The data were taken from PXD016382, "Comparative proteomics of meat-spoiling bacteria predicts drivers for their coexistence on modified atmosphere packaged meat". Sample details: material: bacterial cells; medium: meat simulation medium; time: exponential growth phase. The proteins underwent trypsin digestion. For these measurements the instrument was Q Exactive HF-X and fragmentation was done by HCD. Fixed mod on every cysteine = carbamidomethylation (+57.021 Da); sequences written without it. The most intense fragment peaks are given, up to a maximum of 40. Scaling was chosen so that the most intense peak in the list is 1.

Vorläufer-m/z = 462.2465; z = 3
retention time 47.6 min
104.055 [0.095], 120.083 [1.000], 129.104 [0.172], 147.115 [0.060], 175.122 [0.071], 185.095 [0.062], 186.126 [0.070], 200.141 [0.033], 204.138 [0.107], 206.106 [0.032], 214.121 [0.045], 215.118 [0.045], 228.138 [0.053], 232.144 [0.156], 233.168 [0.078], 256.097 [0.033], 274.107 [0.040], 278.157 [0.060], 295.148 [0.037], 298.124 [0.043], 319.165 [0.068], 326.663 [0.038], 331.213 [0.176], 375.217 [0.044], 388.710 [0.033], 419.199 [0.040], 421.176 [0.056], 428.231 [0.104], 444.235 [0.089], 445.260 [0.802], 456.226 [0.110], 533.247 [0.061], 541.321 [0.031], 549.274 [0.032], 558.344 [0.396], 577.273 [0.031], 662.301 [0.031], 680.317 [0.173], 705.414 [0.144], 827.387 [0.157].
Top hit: MKDSAFFINVGR (firm)
Mods: none
Molecular formula: C62H97N17O17S
Theoretical neutral mass: 1383.6969 Da
Precursor mass error: +15.0 ppm
Backbone bonds with an ion: 7 of 11
Observed mass: 1383.718 Da
Marked peaks: 104.055 = immonium M; 120.083 = immonium F; 175.122 = y1; 186.126 = NV-CO internal; 200.141 = IN-CO internal; 214.121 = NV internal; 215.118 = y2-NH3; 228.138 = IN internal; 232.144 = y2; 256.097 = DSA-H2O internal; 274.107 = DSA internal; 295.148 = FF internal; 331.213 = y3; 421.176 = DSAF internal; 428.231 = y4-NH3; 445.260 = y4; 533.247 = b5; 541.321 = y5-NH3; 558.344 = y5; 662.301 = b6-H2O; 680.317 = b6; 705.414 = y6; 827.387 = b7